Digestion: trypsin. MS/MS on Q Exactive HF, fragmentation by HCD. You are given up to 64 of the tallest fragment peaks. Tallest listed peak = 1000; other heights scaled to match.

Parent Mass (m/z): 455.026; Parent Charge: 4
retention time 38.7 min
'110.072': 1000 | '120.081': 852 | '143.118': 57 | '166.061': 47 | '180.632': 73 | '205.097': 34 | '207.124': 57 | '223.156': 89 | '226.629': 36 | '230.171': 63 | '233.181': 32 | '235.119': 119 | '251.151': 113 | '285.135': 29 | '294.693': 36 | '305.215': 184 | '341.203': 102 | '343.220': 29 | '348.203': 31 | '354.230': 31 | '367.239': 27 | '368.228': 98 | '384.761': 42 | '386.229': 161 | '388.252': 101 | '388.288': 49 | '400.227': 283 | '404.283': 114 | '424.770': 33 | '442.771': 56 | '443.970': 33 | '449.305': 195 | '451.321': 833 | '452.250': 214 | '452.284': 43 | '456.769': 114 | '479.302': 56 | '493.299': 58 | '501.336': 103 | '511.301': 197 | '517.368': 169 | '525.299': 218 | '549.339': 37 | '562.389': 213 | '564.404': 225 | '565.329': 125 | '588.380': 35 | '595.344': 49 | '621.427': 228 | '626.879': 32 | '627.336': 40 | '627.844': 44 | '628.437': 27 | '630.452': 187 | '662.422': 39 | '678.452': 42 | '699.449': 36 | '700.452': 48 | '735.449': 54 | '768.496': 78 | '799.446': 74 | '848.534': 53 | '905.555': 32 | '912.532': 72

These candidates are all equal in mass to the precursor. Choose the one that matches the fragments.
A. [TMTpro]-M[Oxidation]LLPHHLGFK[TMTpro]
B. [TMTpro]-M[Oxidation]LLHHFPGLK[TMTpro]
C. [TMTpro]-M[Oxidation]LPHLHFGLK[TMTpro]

[TMTpro]-M[Oxidation]LPHLHFGLK[TMTpro], listed as C. b and y ions matched to peaks: 10 for A, 7 for B and 13 for C.

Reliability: firm
Marked peaks: imm H = 110.072, imm F = 120.081, internal-FG = 205.097, internal-PH-28 = 207.124, internal-HL-28 = 223.156, internal-PH = 235.119, internal-HL = 251.151, internal-HF = 285.135, tag ion = 305.215, internal-LPH = 348.203, b4^2+ = 400.227, y1 = 451.321, b1 = 452.250, b5^2+ = 456.769, b2-64 = 501.336, b6^2+ = 525.299, y2 = 564.404, b2 = 565.329, y3 = 621.427, y8^2+ = 626.879, b4-64 = 735.449, y4 = 768.496, b4 = 799.446, b5-64 = 848.534, y5 = 905.555, b5 = 912.532